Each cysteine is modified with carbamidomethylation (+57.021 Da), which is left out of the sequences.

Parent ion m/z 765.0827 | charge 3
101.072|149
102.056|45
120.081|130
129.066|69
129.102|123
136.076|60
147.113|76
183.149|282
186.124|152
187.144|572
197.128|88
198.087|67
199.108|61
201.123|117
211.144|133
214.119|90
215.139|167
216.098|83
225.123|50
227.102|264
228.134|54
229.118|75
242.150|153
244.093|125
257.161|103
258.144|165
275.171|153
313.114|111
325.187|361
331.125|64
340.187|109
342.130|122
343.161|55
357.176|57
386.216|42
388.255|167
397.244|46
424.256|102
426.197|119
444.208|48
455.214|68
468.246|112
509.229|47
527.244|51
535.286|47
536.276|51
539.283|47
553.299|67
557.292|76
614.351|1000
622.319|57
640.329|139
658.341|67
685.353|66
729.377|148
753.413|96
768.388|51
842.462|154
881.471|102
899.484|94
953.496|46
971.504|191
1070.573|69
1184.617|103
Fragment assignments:
y5: 614.35
a2: 187.14
int PLN: 325.19
int PL-CO: 183.15
int PE: 227.10
y8: 971.50
b2: 215.14
y3: 388.26
y2-NH3: 258.14
y7: 842.46
y2: 275.17
int LQ: 242.15
int NV-CO: 186.12
immonium Q: 101.07
y6: 729.38
b6-H2O: 640.33
int PL: 211.14
int N(deam)Q: 244.09
y1-H2O: 129.10
int DPE: 342.13
int SL: 201.12
int PEIQ: 468.25
int N(deam)QS-H2O: 313.11
int PEI: 340.19
y10: 1184.62
y2-H2O: 257.16
b8-H2O: 881.47
int PLNV: 424.26
b7-H2O: 753.41
b8: 899.48
int NV: 214.12
b2-H2O: 197.13
int QS: 216.10
y1: 147.11
int IN(deam): 229.12
y9: 1070.57
int EIDP: 455.21
int PLNVE: 553.30
b6: 658.34
int QS-H2O: 198.09
int N(deam)QS: 331.13
int PE-CO: 199.11
int IN(deam)Q: 357.18
int NVE: 343.16
int LN: 228.13
b5-H2O: 527.24
int IN(deam)QS: 444.21
y8-H2O: 953.50
immonium E: 102.06
Top candidate: TIN(deam)QSLLQPLNVEIDPEIQK - low; or TINQ(deam)SLLQPLNVEIDPEIQK - low
The peaks do not settle the modification site.
Organism: Homo sapiens; Precursor neutral mass: 2292.226 Da

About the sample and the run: The sample was taken from Homo sapiens. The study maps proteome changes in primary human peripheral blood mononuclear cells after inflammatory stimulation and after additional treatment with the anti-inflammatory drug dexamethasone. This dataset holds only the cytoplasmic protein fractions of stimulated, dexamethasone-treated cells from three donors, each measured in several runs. Experimental condition: material: peripheral blood mononuclear cells; treatment: inflammatory stimulation plus dexamethasone; extract: cytoplasmic proteins. Fragmentation mode: HCD.